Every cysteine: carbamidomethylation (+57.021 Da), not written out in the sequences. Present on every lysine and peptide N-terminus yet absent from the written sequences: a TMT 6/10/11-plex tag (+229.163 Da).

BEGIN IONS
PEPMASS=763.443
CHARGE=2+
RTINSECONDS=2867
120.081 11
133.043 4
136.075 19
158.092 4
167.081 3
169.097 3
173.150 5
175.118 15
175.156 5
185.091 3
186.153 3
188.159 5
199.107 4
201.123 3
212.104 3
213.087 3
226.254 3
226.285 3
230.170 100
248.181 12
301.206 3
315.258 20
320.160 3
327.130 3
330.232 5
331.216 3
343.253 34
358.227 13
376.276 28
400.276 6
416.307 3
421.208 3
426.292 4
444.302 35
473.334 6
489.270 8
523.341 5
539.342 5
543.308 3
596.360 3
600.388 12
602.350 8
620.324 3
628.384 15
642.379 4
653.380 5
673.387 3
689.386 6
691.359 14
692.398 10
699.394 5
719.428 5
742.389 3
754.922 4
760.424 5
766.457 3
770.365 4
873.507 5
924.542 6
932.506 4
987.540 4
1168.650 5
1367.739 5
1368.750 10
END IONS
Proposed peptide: QMLSALNYK, probability 99%
Modifications: only the fixed ones; Chemical formula: C63[13C]8H118N14[15N]2O18S; Calculated mass: 1524.8740 Da; Share of listed intensity explained: 41%; Bonds covered: 8 of 8; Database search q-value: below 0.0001; Order taken from the database: none
Assignments:
immonium Y: 136.075
intact tag: 230.170
a1+: 330.232
b1+: 358.227
y1+: 376.276
b2+: 489.270
y2+: 539.342
b3+: 602.350
y3+: 653.380
b4+: 689.386
prec-NH3++: 754.922
b5+: 760.424
y4+: 766.457
b6+: 873.507
y6+: 924.542
b7+: 987.540
y8+: 1168.650

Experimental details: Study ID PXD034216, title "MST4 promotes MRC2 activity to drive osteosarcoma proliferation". Sample from Homo sapiens. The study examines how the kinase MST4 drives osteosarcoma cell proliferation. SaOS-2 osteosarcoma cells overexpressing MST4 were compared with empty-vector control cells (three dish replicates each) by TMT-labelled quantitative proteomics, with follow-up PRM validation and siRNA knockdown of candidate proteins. Experimental condition: strain: SaOS-2; material: osteosarcoma cells; tmt mix: MST4 overexpression and empty vector control, three replicates each. Protease for the digest: trypsin. Fragmentation was carried out by HCD, with Orbitrap Fusion as the instrument.